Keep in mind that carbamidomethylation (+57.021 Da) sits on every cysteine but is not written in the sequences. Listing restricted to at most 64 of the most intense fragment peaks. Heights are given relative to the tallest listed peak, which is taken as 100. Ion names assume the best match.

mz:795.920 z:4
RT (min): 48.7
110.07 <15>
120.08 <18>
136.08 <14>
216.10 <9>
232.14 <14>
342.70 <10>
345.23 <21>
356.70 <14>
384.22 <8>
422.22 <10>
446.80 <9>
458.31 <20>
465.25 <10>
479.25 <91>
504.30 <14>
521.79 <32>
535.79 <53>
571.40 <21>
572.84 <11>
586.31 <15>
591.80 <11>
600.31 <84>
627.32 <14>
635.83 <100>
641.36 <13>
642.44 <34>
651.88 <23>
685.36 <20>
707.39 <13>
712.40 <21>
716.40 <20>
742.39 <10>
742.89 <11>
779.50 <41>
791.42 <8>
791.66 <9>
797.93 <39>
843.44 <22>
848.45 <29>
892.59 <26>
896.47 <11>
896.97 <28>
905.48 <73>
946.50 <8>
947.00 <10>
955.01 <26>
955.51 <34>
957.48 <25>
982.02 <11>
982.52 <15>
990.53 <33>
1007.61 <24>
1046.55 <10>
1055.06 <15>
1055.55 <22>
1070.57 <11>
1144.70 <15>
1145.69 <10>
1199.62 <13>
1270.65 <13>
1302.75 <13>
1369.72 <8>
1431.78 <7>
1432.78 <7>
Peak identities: 232.14 y2 +GR; 345.23 y3 +L; 458.31 y4 +I; 571.40 y5 +L; 642.44 y6 +A; 779.50 y7 +H; 892.59 y8 +I; 446.80 y8^2+; 1007.61 y9 +D; 572.84 y10^2+ +H; 1302.75 y12 +GT; 651.88 y12^2+; 1431.78 y13 +E; 716.40 y13^2+; 797.93 y14^2+ +Y; 848.45 y15^2+ +T; 905.48 y16^2+ +N; 955.01 y17^2+ +V; 990.53 y18^2+ +A; 1055.06 y19^2+ +E; 707.39 y13-H2O^2+; 896.47 y16-H2O^2+; 896.97 y16-NH3^2+; 946.50 y17-NH3^2+; 982.02 y18-NH3^2+; 1046.55 y19-NH3^2+; 791.42 p-H2O^4+; 791.66 p-NH3^4+; 216.10 internal-NT; 110.07 imm(H); 136.08 imm(Y); 947.00 y17-NH3^2+ M+1; 955.51 y17^2+ M+1; 982.52 y18-NH3^2+ M+1; 1055.55 y19^2+ M+1; 1432.78 y13 M+1
Putative peptide: HVIRHAMNLEAVNTYEGTHDIHALILGR (prob. 99%)
Modified residues: none | Elemental formula: C139H222N44O40S | Monoisotopic mass: 3179.6411 Da | Protein: Glutaryl-CoA dehydrogenase, mitochondrial (GCDH, Q92947) | Location: 399-426 | Taxon: Homo sapiens | Precursor neutral mass: 3179.651 Da | Residues whose order the peaks leave open: H1-L9, G17-T18, G27-R28

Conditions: The material is from Homo sapiens. For these spectra the fragmentation method was HCD.